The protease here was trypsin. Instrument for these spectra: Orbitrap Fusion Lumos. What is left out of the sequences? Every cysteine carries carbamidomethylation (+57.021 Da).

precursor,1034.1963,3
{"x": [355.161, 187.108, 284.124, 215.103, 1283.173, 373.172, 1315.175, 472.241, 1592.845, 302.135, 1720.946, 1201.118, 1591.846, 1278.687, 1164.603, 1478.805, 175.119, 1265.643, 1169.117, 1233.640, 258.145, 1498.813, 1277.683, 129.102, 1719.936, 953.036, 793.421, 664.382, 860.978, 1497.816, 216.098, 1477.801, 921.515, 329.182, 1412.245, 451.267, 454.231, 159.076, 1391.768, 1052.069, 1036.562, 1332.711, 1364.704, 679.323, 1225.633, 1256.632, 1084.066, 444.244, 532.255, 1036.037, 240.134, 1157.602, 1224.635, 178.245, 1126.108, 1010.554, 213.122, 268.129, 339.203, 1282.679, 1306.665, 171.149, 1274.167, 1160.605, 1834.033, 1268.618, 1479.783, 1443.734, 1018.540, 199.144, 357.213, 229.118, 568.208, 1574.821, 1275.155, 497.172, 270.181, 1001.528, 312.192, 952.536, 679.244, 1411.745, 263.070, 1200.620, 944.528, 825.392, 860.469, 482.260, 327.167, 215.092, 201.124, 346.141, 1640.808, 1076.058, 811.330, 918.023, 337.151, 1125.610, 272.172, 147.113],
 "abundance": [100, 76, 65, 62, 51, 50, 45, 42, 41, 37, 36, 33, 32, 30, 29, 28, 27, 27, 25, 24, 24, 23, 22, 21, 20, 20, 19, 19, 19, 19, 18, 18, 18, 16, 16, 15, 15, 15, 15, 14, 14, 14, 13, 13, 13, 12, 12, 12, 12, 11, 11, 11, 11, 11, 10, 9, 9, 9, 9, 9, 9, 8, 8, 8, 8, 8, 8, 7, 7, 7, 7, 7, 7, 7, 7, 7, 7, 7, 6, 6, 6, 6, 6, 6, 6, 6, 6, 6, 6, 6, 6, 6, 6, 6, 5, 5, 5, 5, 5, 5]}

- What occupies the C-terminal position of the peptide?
  Residue: arginine (R).

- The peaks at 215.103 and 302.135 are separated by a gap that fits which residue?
  The gap equals 87.032 and corresponds to serine (S), which has a residue mass of 87.032.

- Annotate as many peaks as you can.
  175.119 (y1 +R); 451.267 (y3 +YL); 664.382 (y5 +NV); 793.421 (y6 +E); 921.515 (y7 +K); 1164.603 (y9 +EN); 1277.683 (y10 +L); 1477.801 (y12 +SL); 1592.845 (y13 +D); 1720.946 (y14 +K); 860.978 (y14^2+); 1834.033 (y15 +I); 953.036 (y16^2+ +A); 1010.554 (y17^2+ +D); 1084.066 (y18^2+ +M[Oxidation]); 1157.602 (y19^2+ +F); 1201.118 (y20^2+ +S); 1265.643 (y21^2+ +E); 1315.175 (y22^2+ +V); 1364.704 (y23^2+ +V); 1443.734 (y25^2+ +SA); 215.103 (b2 +DV); 302.135 (b3 +S); 373.172 (b4 +A); 472.241 (b5 +V); 1018.540 (y8-NH3); 1574.821 (y13-H2O); 944.528 (y16-NH3^2+); 1001.528 (y17-H2O^2+); 1052.069 (y18-CH4SO^2+); 1169.117 (y20-CH4SO^2+); 1233.640 (y21-CH4SO^2+); 1256.632 (y21-H2O^2+); 1283.173 (y22-CH4SO^2+); 1306.665 (y22-NH3^2+); 1332.711 (y23-CH4SO^2+); 1411.745 (y25-CH4SO^2+); 284.124 (b3-H2O); 355.161 (b4-H2O); 454.231 (b5-H2O); 187.108 (a2); 444.244 (a5); 159.076 (int(SA)); 171.149 (int(VV-CO)); 199.144 (int(VV)); 201.124 (int(SL)); 229.118 (int(VE)); 240.134 (int(KE-H2O)); 258.145 (int(KE)); 263.070 (int(M[Oxidation]D)); 270.181 (int(AVV)); 497.172 (int(SFM[Oxidation]D)); 1278.687 (y10 isotope); 1412.245 (y25-CH4SO^2+ isotope); 1478.805 (y12 isotope)

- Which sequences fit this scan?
  DVSAVVESFM[Oxidation]DAIKDSLLENKENVYLR, probability 0.90
Looks chimeric with: DKLAMQIIQMAGMYLGER (2+), giving 357.213 (b3); 825.392 (y7); 1268.618 (y11); 1640.808 (y14)